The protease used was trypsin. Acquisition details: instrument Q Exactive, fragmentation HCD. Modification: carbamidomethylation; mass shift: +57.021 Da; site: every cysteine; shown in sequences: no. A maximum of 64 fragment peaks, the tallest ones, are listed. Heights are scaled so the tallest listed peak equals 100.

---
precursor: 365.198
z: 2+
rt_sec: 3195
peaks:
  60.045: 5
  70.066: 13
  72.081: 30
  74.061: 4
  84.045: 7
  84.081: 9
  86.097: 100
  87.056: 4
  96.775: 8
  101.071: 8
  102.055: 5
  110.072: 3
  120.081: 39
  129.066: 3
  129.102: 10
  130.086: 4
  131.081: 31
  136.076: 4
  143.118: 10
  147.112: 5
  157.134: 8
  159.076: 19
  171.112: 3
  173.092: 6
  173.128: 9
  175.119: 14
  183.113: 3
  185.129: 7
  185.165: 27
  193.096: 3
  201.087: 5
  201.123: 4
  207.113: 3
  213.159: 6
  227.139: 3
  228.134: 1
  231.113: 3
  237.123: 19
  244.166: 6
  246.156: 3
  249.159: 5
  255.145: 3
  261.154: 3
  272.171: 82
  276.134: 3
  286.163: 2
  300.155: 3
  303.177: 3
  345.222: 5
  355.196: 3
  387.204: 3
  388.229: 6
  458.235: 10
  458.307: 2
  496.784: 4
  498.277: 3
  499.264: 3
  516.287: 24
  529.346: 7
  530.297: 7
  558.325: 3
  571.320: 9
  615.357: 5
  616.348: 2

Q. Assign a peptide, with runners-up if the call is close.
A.
1) SALADPR [95%]

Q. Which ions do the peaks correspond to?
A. 60.045 is a1, 70.066 is imm(P), 86.097 is imm(L/I), 131.081 is a2, 157.134 is AL-CO internal, 159.076 is b2, 175.119 is y1, 185.129 is AL internal, 244.166 is a3, 255.145 is y2-NH3, 272.171 is y2, 286.163 is y5++, 300.155 is LAD internal, 458.235 is y4, 571.320 is y5

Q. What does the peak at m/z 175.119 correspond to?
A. The ion observed at m/z 175.119 is y1. It represents the last residue (R), charge 1+.

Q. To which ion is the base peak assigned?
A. That peak, m/z 86.097, is imm(L/I): the immonium ion of leucine or isoleucine.

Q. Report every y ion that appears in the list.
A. y1, y2, y4 and y5.

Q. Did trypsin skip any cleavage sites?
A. No missed sites.